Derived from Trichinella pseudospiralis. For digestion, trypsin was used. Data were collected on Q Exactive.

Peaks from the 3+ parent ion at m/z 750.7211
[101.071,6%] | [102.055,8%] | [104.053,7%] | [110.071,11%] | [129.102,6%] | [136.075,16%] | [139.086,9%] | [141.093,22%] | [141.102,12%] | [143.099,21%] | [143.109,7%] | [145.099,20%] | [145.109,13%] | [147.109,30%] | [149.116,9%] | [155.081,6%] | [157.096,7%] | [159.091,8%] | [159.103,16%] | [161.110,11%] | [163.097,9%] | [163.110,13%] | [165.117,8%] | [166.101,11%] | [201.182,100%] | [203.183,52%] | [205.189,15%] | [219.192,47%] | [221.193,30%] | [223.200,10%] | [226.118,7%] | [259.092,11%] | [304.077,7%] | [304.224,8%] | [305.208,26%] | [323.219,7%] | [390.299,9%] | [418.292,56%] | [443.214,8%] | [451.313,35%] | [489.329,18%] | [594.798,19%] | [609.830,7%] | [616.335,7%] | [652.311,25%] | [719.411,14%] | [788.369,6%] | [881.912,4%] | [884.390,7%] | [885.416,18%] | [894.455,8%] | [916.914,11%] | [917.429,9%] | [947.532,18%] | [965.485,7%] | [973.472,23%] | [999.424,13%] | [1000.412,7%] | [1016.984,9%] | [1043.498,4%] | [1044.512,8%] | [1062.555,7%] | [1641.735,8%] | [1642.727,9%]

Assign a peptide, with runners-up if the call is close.
- (itraq8)-LATELDDRFPGC(mmts)MK(itraq8): very strong, 99%

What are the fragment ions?
102.055 is imm(E); 104.053 is imm(M); 304.077 is internal PGC(mmts); 305.208 is whole tag; 390.299 is a1; 418.292 is b1; 443.214 is y5^2; 451.313 is y1; 489.329 is b2; 594.798 is y7^2; 609.830 is b8^2; 652.311 is y8^2; 719.411 is b4; 788.369 is y4; 885.416 is y5; 947.532 is b6; 1062.555 is b7

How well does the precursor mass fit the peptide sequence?
The calculated m/z is 750.7229, so the error is -2.4 ppm.

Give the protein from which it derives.
Phosphoenolpyruvate carboxykinase [GTP] (PEPCK, A0A0V1DZG1), residues 178 to 191.

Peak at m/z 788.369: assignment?
For m/z 788.369, the assignment is y4: the last 4 residues (GCMK), charge 1+.